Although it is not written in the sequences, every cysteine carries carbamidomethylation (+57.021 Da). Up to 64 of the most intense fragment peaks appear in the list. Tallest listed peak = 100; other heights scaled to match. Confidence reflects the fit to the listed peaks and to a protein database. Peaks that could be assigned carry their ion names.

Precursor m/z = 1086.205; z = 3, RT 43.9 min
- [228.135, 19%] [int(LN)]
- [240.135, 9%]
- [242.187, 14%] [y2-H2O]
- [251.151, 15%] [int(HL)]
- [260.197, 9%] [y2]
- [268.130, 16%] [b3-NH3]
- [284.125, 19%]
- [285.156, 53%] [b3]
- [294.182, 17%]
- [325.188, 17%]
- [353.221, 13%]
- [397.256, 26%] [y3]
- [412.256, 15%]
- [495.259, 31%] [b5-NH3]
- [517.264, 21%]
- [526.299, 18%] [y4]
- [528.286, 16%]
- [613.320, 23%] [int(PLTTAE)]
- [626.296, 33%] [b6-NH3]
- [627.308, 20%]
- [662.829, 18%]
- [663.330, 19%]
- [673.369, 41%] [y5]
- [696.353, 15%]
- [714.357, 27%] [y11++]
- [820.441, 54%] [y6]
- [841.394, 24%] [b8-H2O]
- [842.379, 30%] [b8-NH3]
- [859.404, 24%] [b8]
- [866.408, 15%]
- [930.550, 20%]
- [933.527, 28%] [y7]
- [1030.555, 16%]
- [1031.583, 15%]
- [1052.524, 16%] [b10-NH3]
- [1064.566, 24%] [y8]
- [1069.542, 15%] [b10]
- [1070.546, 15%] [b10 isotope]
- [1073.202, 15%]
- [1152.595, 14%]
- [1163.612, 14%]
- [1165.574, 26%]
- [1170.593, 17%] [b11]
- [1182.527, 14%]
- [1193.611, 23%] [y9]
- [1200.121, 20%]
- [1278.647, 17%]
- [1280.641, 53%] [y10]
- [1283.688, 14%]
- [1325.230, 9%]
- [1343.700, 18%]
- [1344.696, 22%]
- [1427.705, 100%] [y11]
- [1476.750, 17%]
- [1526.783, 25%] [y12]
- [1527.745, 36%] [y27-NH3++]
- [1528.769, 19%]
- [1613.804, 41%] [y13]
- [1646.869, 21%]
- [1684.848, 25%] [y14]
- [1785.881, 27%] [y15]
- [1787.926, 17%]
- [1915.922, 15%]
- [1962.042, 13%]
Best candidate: QGVLNMDTPLTTAETASVFSEMLFFEHLK [confident, 99%]
Modified residues: none | Intensity explained: 62% | Bond coverage: 18 of 28 | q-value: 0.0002 | Order not shown by the fragments: Q1-V3, L4-T8, P9-L10, T12-E14, L28-K29

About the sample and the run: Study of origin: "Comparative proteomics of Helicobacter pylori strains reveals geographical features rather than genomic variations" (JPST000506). Sample details: organism: Helicobacter pylori. Proteolysis was carried out with trypsin.